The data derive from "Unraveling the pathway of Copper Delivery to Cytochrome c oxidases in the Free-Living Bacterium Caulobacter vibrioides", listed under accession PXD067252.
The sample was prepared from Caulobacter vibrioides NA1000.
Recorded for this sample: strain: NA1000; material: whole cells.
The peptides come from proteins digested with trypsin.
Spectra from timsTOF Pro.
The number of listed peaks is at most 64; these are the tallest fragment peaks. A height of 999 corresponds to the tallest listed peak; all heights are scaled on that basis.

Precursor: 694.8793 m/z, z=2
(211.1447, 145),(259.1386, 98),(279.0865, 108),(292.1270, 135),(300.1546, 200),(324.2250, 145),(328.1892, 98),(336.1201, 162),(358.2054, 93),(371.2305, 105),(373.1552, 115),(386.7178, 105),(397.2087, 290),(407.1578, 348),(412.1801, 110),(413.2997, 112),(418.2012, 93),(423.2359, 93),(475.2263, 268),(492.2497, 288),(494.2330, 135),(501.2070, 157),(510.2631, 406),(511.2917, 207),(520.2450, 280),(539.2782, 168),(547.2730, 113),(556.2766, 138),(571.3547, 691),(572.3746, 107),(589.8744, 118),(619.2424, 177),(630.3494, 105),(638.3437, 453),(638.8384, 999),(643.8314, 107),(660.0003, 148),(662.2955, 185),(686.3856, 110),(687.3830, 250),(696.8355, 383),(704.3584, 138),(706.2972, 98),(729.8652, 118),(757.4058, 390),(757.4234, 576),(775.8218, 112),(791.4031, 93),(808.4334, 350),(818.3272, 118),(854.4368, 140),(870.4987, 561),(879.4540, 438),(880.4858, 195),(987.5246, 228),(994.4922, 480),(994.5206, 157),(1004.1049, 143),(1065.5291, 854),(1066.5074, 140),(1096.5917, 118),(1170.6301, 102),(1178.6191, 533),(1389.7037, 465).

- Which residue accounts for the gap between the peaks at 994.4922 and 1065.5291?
  Peak-to-peak difference 71.0369; matches alanine (A), residue mass 71.0371.

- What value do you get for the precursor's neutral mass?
  First m/z − 1.00728, then × 2: 1387.744 Da.

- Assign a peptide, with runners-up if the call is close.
  1. LPLADANALSFTR, 0.99

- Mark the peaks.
  423.2359 (y3); 510.2631 (y4); 808.4334 (y7); 879.4540 (y8); 994.4922 (y9); 1065.5291 (y10); 1178.6191 (y11); 638.3437 (y12²⁺); 211.1447 (b2); 324.2250 (b3); 259.1386 (y2-NH3); 492.2497 (y4-H2O); 791.4031 (y7-NH3); 300.1546 (internal-LAD); 397.2087 (internal-PLAD)
Looks chimeric with: GYDAILADPVLSR/2 at m/z 695.37, with 336.1201 (b3); 407.1578 (b4); 571.3547 (y5); 686.3856 (y6); 704.3584 (b7); 757.4234 (y7); 870.4987 (y8)